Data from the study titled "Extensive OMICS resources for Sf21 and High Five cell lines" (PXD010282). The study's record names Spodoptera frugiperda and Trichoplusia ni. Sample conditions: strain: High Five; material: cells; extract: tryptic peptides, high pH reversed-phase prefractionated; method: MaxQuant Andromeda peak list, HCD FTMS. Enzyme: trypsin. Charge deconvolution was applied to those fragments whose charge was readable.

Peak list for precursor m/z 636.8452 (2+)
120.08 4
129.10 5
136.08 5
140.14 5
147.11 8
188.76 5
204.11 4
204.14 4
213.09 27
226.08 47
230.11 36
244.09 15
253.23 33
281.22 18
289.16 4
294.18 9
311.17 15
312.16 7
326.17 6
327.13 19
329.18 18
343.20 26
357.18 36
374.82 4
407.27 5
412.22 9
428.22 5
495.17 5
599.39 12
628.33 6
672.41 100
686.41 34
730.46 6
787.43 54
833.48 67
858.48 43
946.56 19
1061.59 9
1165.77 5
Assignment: GGPDLFSPELIK (prob. 0.90)
Modifications: none | Explained intensity: 24%
Explained peaks: 147.11 [y1], 686.41 [y6], 833.48 [y7], 946.56 [y8], 1061.59 [y9], 327.13 [b4], 129.10 [y1-18], 628.33 [prec-17^2+], 326.17 [PDL internal], 120.08 [F immonium]